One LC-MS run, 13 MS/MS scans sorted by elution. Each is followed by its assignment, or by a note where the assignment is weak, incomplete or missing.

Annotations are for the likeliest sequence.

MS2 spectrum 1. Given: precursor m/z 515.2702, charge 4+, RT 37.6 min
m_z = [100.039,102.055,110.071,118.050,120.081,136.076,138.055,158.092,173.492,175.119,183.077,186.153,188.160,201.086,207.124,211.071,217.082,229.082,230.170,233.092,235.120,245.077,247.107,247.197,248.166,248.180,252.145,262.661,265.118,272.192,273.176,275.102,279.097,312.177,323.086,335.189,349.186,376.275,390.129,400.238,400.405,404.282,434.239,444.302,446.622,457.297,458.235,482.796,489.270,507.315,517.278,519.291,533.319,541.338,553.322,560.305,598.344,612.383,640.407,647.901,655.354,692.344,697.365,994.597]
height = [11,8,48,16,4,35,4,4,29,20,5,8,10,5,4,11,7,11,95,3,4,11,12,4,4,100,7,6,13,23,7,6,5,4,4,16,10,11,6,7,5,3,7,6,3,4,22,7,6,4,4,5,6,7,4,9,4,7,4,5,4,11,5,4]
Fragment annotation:
ion	m/z
imm. E	102.055
imm. H	110.071
y1-NH3	158.092
y1	175.119
intact tag	230.170
b4²⁺	349.186
b6²⁺	434.239
y4	458.235
b2	489.270
b8²⁺	519.291
b3	560.305
y6	692.344
b4	697.365
Leading candidate: [+229.1629]-VC[+57.0215]AHLGLGAQEPHPGER as its M+1 isotope
Probability correct: 0.99
Modifications: a TMT 6/10/11-plex tag on the N-terminus and carbamidomethylation on C2; Matched intensity: 34%

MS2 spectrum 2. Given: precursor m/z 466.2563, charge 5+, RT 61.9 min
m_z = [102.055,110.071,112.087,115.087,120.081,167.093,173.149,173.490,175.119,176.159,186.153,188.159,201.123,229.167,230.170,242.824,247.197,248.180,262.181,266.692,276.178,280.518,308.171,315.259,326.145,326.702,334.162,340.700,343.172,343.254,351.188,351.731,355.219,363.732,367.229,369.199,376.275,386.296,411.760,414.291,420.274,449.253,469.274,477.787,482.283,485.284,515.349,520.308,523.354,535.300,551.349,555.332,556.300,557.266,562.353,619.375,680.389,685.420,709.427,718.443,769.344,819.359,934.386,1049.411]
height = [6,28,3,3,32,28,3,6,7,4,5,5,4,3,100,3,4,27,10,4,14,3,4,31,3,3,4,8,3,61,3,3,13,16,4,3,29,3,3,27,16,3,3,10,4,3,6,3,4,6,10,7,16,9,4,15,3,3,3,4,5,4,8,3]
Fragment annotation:
ion	m/z
imm. E	102.055
imm. H	110.071
imm. R-NH3	112.087
imm. F	120.081
intact tag	230.170
y3³⁺	242.824
y2²⁺	266.692
y4³⁺	280.518
internal IH[+57.0215]	308.171
a1	315.259
internal GER	343.172
b1	343.254
internal H[+57.0215]R	351.188
y3-NH3²⁺	355.219
y3²⁺	363.732
y1	376.275
y4-NH3²⁺	411.760
y4²⁺	420.274
b6²⁺	449.253
y5-NH3²⁺	469.274
y5²⁺	477.787
y2-NH3	515.349
y6²⁺	535.300
b3	555.332
b8²⁺	556.300
y3-NH3	709.427
Leading candidate: [+229.1629]-IPDGERVDFDDIH[+57.0215]RK[+229.1629]
Probability correct: 0.90
Modifications: a TMT 6/10/11-plex tag on the N-terminus, carbamidomethylation on H13 and a TMT 6/10/11-plex tag on K15; Precursor mass error: +0.7 ppm; Matched intensity: 61%; From protein: Troponin T, cardiac muscle (Tnnt2, H8WGD3); Taxon: Sus scrofa

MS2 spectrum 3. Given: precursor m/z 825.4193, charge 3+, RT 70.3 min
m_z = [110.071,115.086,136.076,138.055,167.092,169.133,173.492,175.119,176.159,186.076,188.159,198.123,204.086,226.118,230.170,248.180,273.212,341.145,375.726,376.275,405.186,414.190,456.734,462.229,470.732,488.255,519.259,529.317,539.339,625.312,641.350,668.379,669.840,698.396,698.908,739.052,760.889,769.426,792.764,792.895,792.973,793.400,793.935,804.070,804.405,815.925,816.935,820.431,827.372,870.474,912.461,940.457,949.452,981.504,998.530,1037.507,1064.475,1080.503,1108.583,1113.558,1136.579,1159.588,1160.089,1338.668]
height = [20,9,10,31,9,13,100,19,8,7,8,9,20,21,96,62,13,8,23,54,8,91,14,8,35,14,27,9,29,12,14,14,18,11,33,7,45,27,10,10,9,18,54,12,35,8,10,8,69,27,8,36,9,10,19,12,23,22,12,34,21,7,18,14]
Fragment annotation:
ion	m/z
imm. H	110.071
imm. Y	136.076
internal PQ-CO	198.123
internal PQ	226.118
intact tag	230.170
internal PQN[+0.9840]	341.145
y1	376.275
b5-H2O²⁺	405.186
b5²⁺	414.190
b6²⁺	470.732
b2	488.255
b7²⁺	519.259
y2	539.339
b3	625.312
y3	668.379
y9²⁺	669.840
y4	769.426
y12-NH3²⁺	815.925
b5	827.372
y5	870.474
a6	912.461
b6	940.457
y6-NH3	981.504
y6	998.530
b7	1037.507
a8	1108.583
y7	1113.558
b8	1136.579
y9	1338.668
Leading candidate: [+229.1629]-EEHSDLPVPQN[+0.9840]QTTEYK[+229.1629]
Probability correct: 0.95
Modifications: a TMT 6/10/11-plex tag on the N-terminus, deamidation on N11 and a TMT 6/10/11-plex tag on K17; Precursor mass error: -0.7 ppm; Matched intensity: 52%

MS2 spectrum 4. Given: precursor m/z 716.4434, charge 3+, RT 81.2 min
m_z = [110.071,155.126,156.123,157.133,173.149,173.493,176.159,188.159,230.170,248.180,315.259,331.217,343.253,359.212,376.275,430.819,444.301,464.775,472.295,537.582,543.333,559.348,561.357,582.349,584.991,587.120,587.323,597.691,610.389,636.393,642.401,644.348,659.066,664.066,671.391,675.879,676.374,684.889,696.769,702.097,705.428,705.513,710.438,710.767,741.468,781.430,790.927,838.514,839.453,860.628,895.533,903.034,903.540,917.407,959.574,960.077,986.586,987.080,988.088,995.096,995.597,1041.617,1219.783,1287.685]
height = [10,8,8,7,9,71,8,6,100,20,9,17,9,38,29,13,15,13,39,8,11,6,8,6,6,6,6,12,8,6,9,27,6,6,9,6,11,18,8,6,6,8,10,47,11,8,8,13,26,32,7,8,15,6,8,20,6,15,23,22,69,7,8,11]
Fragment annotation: none
Leading candidate: unassigned

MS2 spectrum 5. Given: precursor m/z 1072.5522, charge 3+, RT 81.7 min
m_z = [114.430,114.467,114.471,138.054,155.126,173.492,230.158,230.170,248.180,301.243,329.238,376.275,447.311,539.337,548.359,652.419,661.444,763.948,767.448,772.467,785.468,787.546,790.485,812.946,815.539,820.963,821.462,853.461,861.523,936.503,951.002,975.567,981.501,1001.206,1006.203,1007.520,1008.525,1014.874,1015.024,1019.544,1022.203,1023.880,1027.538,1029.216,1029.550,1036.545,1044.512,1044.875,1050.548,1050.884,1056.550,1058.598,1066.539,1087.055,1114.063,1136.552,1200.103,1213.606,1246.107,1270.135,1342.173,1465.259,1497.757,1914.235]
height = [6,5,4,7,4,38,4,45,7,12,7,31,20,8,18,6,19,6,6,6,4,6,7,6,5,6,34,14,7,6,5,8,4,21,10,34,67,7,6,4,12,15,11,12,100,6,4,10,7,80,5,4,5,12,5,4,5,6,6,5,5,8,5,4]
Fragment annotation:
ion	m/z
intact tag	230.170
a1	301.243
b1	329.238
y1	376.275
y2	447.311
y3	548.359
y4	661.444
a3	787.546
y5	790.485
b3	815.539
y6	861.523
y7	975.567
y8-CH4SO	1058.598
Leading candidate: [+229.1629]-VK[+229.1629]EMTERLEEEEEM[+15.9949]NAELTAK[+229.1629] as its M+3 isotope
Probability correct: 0.40
Lower-ranked matches: [+229.1629]-VK[+229.1629]EMTERLEEEEEM[+15.9949]N[+0.9840]AELTAK[+229.1629] as its M+2 isotope, probability 0.35; [+229.1629]-VK[+229.1629]EM[+15.9949]TERLEEEEEMNAELTAK[+229.1629] as its M+3 isotope, probability 0.10
From protein: Myosin-7 (LOC100736765, A0A8D1U0A1); Taxon: Sus scrofa

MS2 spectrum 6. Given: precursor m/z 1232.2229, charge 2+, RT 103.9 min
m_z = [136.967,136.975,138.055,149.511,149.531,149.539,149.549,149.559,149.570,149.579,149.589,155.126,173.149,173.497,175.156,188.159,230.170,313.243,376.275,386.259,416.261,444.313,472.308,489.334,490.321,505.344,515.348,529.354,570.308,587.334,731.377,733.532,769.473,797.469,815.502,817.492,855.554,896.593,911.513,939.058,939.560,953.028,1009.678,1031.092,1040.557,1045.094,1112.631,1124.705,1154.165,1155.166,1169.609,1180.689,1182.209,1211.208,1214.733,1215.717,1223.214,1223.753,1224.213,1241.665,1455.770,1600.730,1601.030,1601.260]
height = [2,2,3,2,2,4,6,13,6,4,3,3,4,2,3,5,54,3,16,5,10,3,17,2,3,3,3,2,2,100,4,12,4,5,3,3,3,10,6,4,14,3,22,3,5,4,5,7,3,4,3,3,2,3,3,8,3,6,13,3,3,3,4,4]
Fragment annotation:
ion	m/z
intact tag	230.170
y1	376.275
a2	444.313
b2	472.308
b3-NH3	570.308
b3	587.334
y2	733.532
a5	769.473
b5	797.469
y3	896.593
b6	911.513
y12²⁺	939.058
y4	1009.678
b7	1040.557
y5	1124.705
p-H2O²⁺	1223.214
Leading candidate: NK[+229.1629]DPLNETVVDLYK[+229.1629]K[+229.1629]
Probability correct: 0.99
Modifications: a TMT 6/10/11-plex tag on K2, a TMT 6/10/11-plex tag on K14 and a TMT 6/10/11-plex tag on K15; Precursor mass error: -1.6 ppm; Matched intensity: 57%

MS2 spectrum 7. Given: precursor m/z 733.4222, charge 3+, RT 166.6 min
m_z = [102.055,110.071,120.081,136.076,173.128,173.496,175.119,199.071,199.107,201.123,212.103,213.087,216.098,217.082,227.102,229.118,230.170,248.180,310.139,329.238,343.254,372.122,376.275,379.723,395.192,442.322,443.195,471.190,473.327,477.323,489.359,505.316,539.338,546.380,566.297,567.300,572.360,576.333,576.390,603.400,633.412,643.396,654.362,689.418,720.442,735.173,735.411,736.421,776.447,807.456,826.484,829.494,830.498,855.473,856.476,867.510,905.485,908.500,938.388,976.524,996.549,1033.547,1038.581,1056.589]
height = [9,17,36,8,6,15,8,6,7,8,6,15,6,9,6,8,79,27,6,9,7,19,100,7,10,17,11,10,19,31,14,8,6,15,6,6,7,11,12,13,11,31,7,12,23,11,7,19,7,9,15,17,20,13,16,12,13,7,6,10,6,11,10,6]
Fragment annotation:
ion	m/z
imm. E	102.055
intact tag	230.170
b1	329.238
y1	376.275
y2	489.359
y3	546.380
b4	572.360
y4	603.400
b5	643.396
y6	829.494
y6 isotope	830.498
b7	855.473
b7 isotope	856.476
Leading candidate: [+229.1629]-VSVGAPDLSLEAPEGGIK[+229.1629] as its M+1 isotope
Probability correct: 0.99
Modifications: a TMT 6/10/11-plex tag on the N-terminus and a TMT 6/10/11-plex tag on K18; Matched intensity: 37%

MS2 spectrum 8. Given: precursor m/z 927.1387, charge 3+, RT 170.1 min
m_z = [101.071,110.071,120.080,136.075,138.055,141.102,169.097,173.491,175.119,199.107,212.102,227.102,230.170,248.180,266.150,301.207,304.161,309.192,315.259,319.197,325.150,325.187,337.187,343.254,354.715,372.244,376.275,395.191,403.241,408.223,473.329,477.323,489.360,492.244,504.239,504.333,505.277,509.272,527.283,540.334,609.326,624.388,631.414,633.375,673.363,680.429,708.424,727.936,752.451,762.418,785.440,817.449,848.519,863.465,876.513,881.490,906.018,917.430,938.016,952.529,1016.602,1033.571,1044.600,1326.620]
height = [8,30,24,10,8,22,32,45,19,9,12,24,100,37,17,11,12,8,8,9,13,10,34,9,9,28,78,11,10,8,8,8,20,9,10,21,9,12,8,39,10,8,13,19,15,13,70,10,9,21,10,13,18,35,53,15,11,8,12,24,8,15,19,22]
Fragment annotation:
ion	m/z
imm. Q	101.071
imm. F	120.080
b2	212.102
intact tag	230.170
b3	325.187
y1	376.275
b4-H2O	408.223
y2	504.333
b5-H2O	509.272
b5	527.283
y3	633.375
y4	762.418
y5	863.465
y7	1033.571
Leading candidate: NPLTTPLSGC[+57.0215]TFTVEGAGLTEEQK[+229.1629]
Probability correct: 0.90
Modifications: carbamidomethylation on C10 and a TMT 6/10/11-plex tag on K24; Precursor mass error: -0.2 ppm; Matched intensity: 30%; From protein: Protein-glutamine gamma-glutamyltransferase 2 (TGM2, A0A0B8RZZ6); Taxon: Sus scrofa

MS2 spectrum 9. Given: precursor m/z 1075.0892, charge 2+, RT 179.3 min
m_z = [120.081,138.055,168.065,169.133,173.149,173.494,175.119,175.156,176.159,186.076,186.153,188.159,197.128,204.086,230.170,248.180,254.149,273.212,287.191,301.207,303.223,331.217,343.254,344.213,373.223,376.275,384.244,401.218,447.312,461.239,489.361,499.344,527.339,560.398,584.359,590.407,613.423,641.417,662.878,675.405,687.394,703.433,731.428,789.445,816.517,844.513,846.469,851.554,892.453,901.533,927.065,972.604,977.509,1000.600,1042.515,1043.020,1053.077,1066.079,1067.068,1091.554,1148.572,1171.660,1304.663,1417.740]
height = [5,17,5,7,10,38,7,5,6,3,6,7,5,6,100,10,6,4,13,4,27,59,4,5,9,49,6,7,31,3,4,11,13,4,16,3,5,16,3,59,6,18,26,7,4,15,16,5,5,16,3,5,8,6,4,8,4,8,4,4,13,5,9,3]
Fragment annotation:
ion	m/z
imm. F	120.081
internal PV-CO	169.133
internal PV	197.128
intact tag	230.170
internal PVG	254.149
a1	303.223
b1	331.217
y1	376.275
internal PVGF	401.218
y2	447.312
a3	499.344
b3	527.339
b4	584.359
y4	675.405
a5	703.433
b5	731.428
y5	789.445
a6	816.517
b6	844.513
y6	846.469
b7	901.533
a8	972.604
y7	977.509
b8	1000.600
p-NH3²⁺	1066.079
y8	1091.554
y9	1148.572
b10	1171.660
y11	1304.663
y12	1417.740
Leading candidate: [+229.1629]-TPVGFIGVGNMGNPMAK[+229.1629] as its M+1 isotope
Probability correct: 0.99
Modifications: a TMT 6/10/11-plex tag on the N-terminus and a TMT 6/10/11-plex tag on K17; Matched intensity: 70%; From protein: 3-hydroxyisobutyrate dehydrogenase, mitochondrial (HIBADH, A0A0B8S072); Taxon: Sus scrofa

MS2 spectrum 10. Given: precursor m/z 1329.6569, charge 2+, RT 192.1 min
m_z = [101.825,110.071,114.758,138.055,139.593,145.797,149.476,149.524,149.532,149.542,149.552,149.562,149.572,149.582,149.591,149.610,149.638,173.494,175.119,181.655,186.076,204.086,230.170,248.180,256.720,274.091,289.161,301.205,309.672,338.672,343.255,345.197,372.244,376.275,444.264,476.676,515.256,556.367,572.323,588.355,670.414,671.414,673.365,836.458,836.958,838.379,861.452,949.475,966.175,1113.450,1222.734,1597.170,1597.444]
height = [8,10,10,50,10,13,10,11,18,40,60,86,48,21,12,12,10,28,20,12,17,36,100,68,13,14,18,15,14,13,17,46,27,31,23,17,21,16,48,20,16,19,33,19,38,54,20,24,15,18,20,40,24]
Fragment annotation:
ion	m/z
imm. H	110.071
y1	175.119
intact tag	230.170
y3	289.161
b1	345.197
b2	444.264
y5	515.256
b3	572.323
b4	673.365
y8	838.379
Leading candidate: [+229.1629]-DVQTPFAVELEVFDGHEPEGGR as its M+1 isotope
Probability correct: 0.90
Modifications: a TMT 6/10/11-plex tag on the N-terminus; Matched intensity: 27%

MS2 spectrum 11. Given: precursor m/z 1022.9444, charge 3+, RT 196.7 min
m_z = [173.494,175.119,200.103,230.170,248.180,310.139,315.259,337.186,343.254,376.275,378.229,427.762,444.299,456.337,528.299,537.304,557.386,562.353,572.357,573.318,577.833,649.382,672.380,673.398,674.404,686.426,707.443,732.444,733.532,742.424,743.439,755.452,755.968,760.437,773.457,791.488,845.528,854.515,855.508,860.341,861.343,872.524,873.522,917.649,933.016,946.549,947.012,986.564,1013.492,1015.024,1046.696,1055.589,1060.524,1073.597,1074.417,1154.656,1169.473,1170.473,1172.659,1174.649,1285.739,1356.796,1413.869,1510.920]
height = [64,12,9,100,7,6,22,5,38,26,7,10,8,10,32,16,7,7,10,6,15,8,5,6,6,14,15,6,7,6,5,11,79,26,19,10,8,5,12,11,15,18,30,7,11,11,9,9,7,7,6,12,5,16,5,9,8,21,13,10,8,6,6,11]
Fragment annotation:
ion	m/z
internal AQ	200.103
intact tag	230.170
a1	315.259
internal APPA	337.186
b1	343.254
y1	376.275
b2	456.337
b3	557.386
b4	686.426
y9²⁺	707.443
y2	733.532
b5-H2O	755.452
y10²⁺	755.968
b5	773.457
y11²⁺	791.488
b6-H2O	854.515
y12²⁺	855.508
b6	872.524
b6 isotope	873.522
y4	917.649
b7	986.564
y5	1046.696
b8-H2O	1055.589
b8	1073.597
b9-H2O	1154.656
b9	1172.659
b10	1285.739
b11	1356.796
y9	1413.869
y10	1510.920
Leading candidate: [+229.1629]-LLTESVNSVIAQAPPAAQEALK[+229.1629]K[+229.1629] as its M+1 isotope
Probability correct: 0.99
Modifications: a TMT 6/10/11-plex tag on the N-terminus, a TMT 6/10/11-plex tag on K22 and a TMT 6/10/11-plex tag on K23; Matched intensity: 58%

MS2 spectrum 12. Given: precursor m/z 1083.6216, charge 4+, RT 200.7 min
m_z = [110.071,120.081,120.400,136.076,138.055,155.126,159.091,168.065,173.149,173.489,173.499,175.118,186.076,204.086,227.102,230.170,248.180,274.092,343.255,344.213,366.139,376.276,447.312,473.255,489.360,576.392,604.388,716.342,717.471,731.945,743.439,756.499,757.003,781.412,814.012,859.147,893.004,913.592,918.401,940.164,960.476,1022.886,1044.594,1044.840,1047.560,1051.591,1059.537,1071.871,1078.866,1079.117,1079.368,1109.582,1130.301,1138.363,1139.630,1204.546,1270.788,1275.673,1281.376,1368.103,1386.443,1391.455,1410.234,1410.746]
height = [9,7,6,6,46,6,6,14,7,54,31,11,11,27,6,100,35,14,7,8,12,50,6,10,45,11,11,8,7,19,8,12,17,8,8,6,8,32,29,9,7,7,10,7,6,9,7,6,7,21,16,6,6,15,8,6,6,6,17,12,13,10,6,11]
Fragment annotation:
ion	m/z
imm. W	159.091
intact tag	230.170
b1	344.213
y1	376.276
b2	473.255
y2	489.360
y3	604.388
b5	716.342
y4	717.471
y9²⁺	756.499
y9²⁺ isotope	757.003
y10²⁺	814.012
y6	913.592
b7	918.401
b19³⁺	940.164
b13²⁺	960.476
b15²⁺	1059.537
p-NH3⁴⁺	1078.866
p-NH3⁴⁺ isotope	1079.117
p-NH3⁴⁺ 2nd isotope	1079.368
b22³⁺	1139.630
Leading candidate: [+229.1629]-NEGGESDWVK[+229.1629]TEEVVVK[+229.1629]EDLQK[+229.1629]PVLDLK[+229.1629] as its M+2 isotope
Probability correct: 0.90
Modifications: a TMT 6/10/11-plex tag on the N-terminus, a TMT 6/10/11-plex tag on K10, a TMT 6/10/11-plex tag on K17, a TMT 6/10/11-plex tag on K22 and a TMT 6/10/11-plex tag on K28; Matched intensity: 44%

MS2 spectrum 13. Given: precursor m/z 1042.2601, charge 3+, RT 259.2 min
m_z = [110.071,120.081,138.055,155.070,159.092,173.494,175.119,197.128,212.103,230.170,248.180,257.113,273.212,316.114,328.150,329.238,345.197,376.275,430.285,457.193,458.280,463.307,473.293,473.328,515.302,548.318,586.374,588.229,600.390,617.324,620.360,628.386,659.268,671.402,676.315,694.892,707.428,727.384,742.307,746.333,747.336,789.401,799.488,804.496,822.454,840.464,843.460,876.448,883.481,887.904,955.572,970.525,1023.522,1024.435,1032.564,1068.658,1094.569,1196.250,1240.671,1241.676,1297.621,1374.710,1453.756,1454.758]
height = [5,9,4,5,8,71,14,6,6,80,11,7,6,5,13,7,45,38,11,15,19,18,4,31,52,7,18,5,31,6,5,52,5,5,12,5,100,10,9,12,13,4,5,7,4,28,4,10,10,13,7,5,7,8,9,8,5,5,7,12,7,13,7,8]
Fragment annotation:
ion	m/z
imm. H	110.071
imm. W	159.092
intact tag	230.170
b1	329.238
y1	376.275
b3	473.293
y8²⁺	548.318
b4	586.374
y4	671.402
y6	883.481
Leading candidate: [+229.1629]-VSGLPPPELTWLLNGQPVLPDASHK[+229.1629] as its M+1 isotope
Probability correct: 0.70

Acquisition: The sample derives from Sus scrofa domesticus. Myocardial proteins were digested with trypsin on 30K filters and labelled with TMT10plex. Peptides were separated on a 50 cm C18 nano-column with a 300 min gradient and analysed on an Orbitrap Fusion by DDA with HCD fragmentation. The sample: strain: Large White; material: myocardial tissue. The digest was prepared with trypsin. Note that the data were acquired on Orbitrap Fusion with HCD fragmentation.